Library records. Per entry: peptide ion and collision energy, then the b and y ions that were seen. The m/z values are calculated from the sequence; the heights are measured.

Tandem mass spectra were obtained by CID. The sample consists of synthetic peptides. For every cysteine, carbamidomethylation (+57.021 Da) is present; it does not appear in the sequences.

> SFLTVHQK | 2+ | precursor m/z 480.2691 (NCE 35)
147.113 19 y1
235.108 461 b2
275.171 145 y2
306.677 14 y5²⁺
343.187 1 b6²⁺
348.192 134 b3
363.219 502 y6²⁺
407.216 1 b7²⁺
412.230 217 y3
436.753 115 y7²⁺
449.239 109 b4
511.299 255 y4
548.308 19 b5
612.346 875 y5
685.367 285 b6
725.430 999 y6
813.425 84 b7
872.499 3 y7

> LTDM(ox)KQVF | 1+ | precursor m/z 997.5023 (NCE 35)
330.166 6 b3
393.213 3 y3
477.201 52 b4
521.308 33 y4
605.296 134 b5
668.344 89 y5
733.355 233 b6
783.371 48 y6
832.423 999 b7
884.418 6 y7

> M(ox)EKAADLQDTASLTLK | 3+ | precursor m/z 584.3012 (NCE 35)
181.126 7 y3²⁺
203.094 17 b3²⁺
237.668 11 y4²⁺
260.197 155 y2
274.131 10 b5²⁺
277.085 25 b2
281.184 13 y5²⁺
316.703 10 y6²⁺
331.644 47 b6²⁺
361.245 130 y3
367.226 70 y7²⁺
388.186 288 b7²⁺
405.180 67 b3
424.740 41 y8²⁺
452.216 999 b8²⁺
474.329 131 y4
476.217 35 b4
488.769 132 y9²⁺
509.729 480 b9²⁺
545.311 149 y10²⁺
547.254 198 b5
560.253 603 b10²⁺
561.361 418 y5
595.772 135 b11²⁺
632.398 416 y6
639.288 151 b12²⁺
662.281 183 b6
673.862 99 y13²⁺
695.830 82 b13²⁺
733.445 350 y7
737.909 146 y14²⁺
746.353 311 b14²⁺
775.365 378 b7
802.895 270 b15²⁺
848.472 628 y8
903.424 94 b8
976.531 77 y9
1018.451 25 b9
1089.615 15 y10
1119.499 3 b10
1190.536 6 b11

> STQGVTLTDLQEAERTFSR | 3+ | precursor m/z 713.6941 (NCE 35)
205.113 1 y3²⁺
262.151 2 y2
317.146 9 b3
333.688 3 y5²⁺
374.167 25 b4
398.209 6 y6²⁺
409.219 8 y3
433.728 5 y7²⁺
473.235 74 b5
498.249 10 y8²⁺
510.267 5 y4
562.278 19 y9²⁺
574.283 23 b6
618.820 43 y10²⁺
666.368 6 y5
676.334 106 y11²⁺
687.367 37 b7
726.857 140 y12²⁺
783.400 220 y13²⁺
788.415 7 b8
795.411 3 y6
815.408 1 b15²⁺
833.923 999 y14²⁺
866.448 5 y7
883.458 146 y15²⁺
903.442 27 b9
911.968 789 y16²⁺
939.466 11 b17²⁺
975.998 354 y17²⁺
982.982 2 b18²⁺
995.490 2 y8
1016.526 3 b10
1026.521 2 y18²⁺
1123.549 3 y9
1144.584 2 b11
1236.633 1 y10
1273.627 1 b12
1344.664 1 b13
1666.839 1 y14

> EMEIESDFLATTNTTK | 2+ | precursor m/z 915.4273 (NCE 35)
261.090 6 b2
349.208 51 y3
390.133 98 b3
425.237 4 y8²⁺
463.251 171 y4
498.772 1 y9²⁺
503.217 64 b4
556.285 23 y10²⁺
564.299 349 y5
632.260 102 b5
664.322 23 y12²⁺
665.346 867 y6
719.292 124 b6
736.384 999 y7
785.386 65 y14²⁺
834.319 155 b7
849.468 454 y8
981.387 192 b8
996.536 289 y9
1094.471 422 b9
1111.563 261 y10
1165.508 338 b10
1198.595 665 y11
1266.556 150 b11
1327.638 480 y12
1367.604 31 b12
1440.722 142 y13
1481.646 22 b13
1569.764 36 y14
1582.694 25 b14
1683.742 17 b15
1700.805 1 y15

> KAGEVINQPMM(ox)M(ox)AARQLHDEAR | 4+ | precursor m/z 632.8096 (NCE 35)
188.103 2 y3²⁺
200.139 8 b2
243.140 33 b5²⁺
246.156 82 y2
247.461 12 y6³⁺
257.161 9 b3
290.147 10 y7³⁺
299.682 22 b6²⁺
314.146 27 y5²⁺
342.181 24 y8³⁺
356.703 50 b7²⁺
375.199 88 y3
386.203 27 b4
389.539 18 y10³⁺
420.732 97 b8²⁺
434.717 14 y7²⁺
438.551 30 y11³⁺
469.259 38 b9²⁺
485.272 160 b5
487.563 27 y12³⁺
490.226 87 y4
512.768 39 y8²⁺
531.243 64 y13³⁺
534.779 44 b10²⁺
548.286 82 y9²⁺
554.270 73 b15³⁺
563.594 601 y14³⁺
583.805 112 y10²⁺
596.957 114 b16³⁺
598.356 261 b6
606.280 108 y15³⁺
608.297 144 b11²⁺
627.284 20 y5
644.294 65 y16³⁺
657.323 125 y11²⁺
680.338 68 b18³⁺
681.814 95 b12²⁺
712.399 147 b7
717.333 31 b13²⁺
718.680 74 b19³⁺
730.840 79 y12²⁺
740.369 55 y6
761.694 187 b20³⁺
777.033 119 y20³⁺
785.373 26 b21³⁺
796.361 174 y13²⁺
800.712 334 y21³⁺
830.902 31 b15²⁺
840.457 221 b8
844.887 999 y14²⁺
868.427 148 y7
894.931 33 b16²⁺
908.916 61 y15²⁺
937.510 13 b9
951.473 37 b17²⁺
965.938 56 y16²⁺
1022.480 44 y17²⁺
1024.528 14 y8
1068.551 9 b10
1077.516 3 b19²⁺
1095.565 13 y9
1136.535 13 y19²⁺
1166.603 2 y10
1177.556 1 b21²⁺
1200.564 2 y21²⁺
1215.586 2 b11
1313.638 1 y11
1362.621 1 b12
1433.659 1 b13
1460.673 1 y12
1504.696 1 b14
1688.767 1 y14

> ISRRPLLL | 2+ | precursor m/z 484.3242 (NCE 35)
201.123 81 b2
245.186 84 y2
257.166 20 b4²⁺
306.216 11 y5²⁺
357.224 52 b3
358.270 34 y3
362.235 108 b6²⁺
384.266 60 y6²⁺
418.777 754 b7²⁺
427.782 999 y7²⁺
455.323 124 y4
513.326 55 b4
610.378 21 b5
611.424 73 y5
723.462 53 b6
767.525 8 y6
836.547 148 b7
854.557 33 y7